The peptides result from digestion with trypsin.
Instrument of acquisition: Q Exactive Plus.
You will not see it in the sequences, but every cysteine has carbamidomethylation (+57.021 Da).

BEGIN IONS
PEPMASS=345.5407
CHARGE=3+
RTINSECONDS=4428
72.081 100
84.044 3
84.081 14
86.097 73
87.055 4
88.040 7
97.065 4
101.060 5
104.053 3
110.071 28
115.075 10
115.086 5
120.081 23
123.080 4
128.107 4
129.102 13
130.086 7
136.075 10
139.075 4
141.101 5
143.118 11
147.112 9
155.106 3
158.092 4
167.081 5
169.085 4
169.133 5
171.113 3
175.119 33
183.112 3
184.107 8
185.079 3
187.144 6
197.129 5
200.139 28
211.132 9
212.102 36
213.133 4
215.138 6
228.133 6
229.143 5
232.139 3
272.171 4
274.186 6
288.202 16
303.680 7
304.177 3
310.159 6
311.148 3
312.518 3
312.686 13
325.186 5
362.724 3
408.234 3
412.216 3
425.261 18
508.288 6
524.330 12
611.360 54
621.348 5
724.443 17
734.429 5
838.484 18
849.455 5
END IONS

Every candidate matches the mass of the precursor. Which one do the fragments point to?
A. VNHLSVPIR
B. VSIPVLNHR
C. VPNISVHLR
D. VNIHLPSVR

Option C. The b and y ion matches total 2 for A, 1 for B, 10 for C and 2 for D.

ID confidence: confident
Peak assignments: {"175.12": "y1", "288.20": "y2", "425.26": "y3", "213.13": "y3 2+", "524.33": "y4", "611.36": "y5", "724.44": "y6", "362.72": "y6 2+", "838.48": "y7", "312.52": "y8 3+", "197.13": "b2", "158.09": "y1-NH3", "408.23": "y3-NH3", "169.13": "a2", "184.11": "PN-CO internal", "200.14": "NI-CO internal", "212.10": "PN internal", "228.13": "NI internal", "325.19": "PNI internal", "412.22": "PNIS internal", "72.08": "imm V", "86.10": "imm L/I", "87.06": "imm N", "110.07": "imm H"}